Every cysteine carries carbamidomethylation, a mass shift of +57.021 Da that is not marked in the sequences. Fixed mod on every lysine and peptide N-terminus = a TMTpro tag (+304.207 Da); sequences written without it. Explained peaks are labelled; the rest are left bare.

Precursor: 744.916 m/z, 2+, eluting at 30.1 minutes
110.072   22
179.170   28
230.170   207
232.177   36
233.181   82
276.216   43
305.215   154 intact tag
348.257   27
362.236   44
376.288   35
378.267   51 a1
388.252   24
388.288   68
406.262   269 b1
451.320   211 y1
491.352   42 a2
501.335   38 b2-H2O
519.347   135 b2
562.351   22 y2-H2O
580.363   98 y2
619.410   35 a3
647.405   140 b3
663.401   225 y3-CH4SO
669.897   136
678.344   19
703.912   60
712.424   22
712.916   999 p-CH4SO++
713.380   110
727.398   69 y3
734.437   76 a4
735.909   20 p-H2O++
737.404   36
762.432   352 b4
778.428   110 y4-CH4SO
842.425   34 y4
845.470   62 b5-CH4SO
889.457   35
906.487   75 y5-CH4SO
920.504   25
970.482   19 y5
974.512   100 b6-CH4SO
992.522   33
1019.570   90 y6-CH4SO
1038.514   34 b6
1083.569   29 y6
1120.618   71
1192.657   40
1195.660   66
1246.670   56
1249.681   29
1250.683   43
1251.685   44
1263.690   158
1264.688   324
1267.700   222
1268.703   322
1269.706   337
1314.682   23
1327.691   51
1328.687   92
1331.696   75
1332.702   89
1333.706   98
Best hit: TLQDM[Oxidation]EK
P(correct): 99%
Runners-up: none in contention
PTMs: oxidation on M5 | Formula: C51[13C]14H111N11[15N]4O21S | Matched intensity: 52% | Bond coverage: 6 of 6 | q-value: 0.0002 | Measured neutral mass: 1487.817 Da | Residues whose order the peaks leave open: none

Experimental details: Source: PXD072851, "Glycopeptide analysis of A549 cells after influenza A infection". Protein cleavage by trypsin. The data were collected using HCD fragmentation.